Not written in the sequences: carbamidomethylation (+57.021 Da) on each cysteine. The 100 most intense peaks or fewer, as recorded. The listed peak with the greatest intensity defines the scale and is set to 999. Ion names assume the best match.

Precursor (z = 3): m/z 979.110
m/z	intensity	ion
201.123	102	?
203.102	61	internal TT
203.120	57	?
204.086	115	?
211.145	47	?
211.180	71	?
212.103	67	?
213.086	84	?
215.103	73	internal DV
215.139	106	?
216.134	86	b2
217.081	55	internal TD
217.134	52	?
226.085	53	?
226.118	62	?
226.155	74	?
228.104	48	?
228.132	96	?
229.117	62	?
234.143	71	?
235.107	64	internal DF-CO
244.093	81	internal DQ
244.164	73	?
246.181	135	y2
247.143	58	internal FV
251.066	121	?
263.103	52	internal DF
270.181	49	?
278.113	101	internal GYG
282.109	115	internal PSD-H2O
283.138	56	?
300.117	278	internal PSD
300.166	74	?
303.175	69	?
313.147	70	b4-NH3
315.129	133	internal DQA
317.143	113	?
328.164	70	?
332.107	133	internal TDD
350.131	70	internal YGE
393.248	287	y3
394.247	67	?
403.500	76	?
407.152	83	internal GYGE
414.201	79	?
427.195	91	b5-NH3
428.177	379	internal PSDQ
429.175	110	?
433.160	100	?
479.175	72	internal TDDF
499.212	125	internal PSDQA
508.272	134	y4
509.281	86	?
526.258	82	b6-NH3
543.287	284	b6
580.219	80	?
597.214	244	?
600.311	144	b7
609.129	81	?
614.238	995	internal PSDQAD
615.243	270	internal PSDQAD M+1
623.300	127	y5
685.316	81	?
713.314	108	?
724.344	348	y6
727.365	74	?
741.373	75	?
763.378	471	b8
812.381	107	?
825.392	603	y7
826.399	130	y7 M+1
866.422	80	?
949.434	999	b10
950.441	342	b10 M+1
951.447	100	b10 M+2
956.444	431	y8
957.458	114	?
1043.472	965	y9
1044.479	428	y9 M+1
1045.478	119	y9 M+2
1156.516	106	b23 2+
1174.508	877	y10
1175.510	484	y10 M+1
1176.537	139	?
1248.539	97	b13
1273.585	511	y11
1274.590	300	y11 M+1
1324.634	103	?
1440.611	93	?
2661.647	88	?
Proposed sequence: SKGGNVGYGEPSDQADVVMSMTTDDFVK selected as M+1
Match confidence: 0.90
PTMs: none | Calculated monoisotopic mass: 2933.3059 Da | Explained intensity: 76% | Bonds covered: 16 of 27 | From protein: Hydroxysteroid dehydrogenase-like protein 2 (HSDL2, Q6YN16) | Precursor neutral mass: 2934.308 Da (M+1 peak)

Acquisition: Origin (species): Homo sapiens. Digest: trypsin. Fragmentation: HCD.